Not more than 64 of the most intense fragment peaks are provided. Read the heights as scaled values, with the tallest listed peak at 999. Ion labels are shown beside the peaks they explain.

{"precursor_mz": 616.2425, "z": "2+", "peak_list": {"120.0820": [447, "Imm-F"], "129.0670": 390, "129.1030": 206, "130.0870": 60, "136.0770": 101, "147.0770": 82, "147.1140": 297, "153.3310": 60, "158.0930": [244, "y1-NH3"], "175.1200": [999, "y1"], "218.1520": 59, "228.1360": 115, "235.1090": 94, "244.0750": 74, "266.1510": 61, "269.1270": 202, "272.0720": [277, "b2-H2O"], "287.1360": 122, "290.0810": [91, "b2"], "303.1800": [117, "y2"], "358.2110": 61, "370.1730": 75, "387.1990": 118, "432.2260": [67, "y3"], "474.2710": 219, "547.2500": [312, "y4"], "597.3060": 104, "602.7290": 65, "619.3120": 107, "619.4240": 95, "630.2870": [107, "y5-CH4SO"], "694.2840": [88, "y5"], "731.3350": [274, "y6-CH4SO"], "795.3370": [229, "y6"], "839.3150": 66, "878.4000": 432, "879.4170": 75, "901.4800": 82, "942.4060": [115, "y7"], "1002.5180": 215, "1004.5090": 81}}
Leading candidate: EC[Carbamidomethyl]FTM[Oxidation]DEQR (99%)
Error: +4.8 ppm
Intensity explained: 48%
Bonds covered: 7 of 8
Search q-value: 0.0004
Precursor neutral mass: 1230.470 Da
Stretches of unproven order: E1-C2

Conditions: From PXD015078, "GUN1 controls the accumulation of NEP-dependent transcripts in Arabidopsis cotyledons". Species: Arabidopsis thaliana. Experimental condition: strain: Col-0; genotype: wild type; material: seedlings (cotyledons); treatment: lincomycin; time: 6 days after sowing; extract: soluble protein fraction. For digestion, trypsin was used. Acquisition was done on Q Exactive.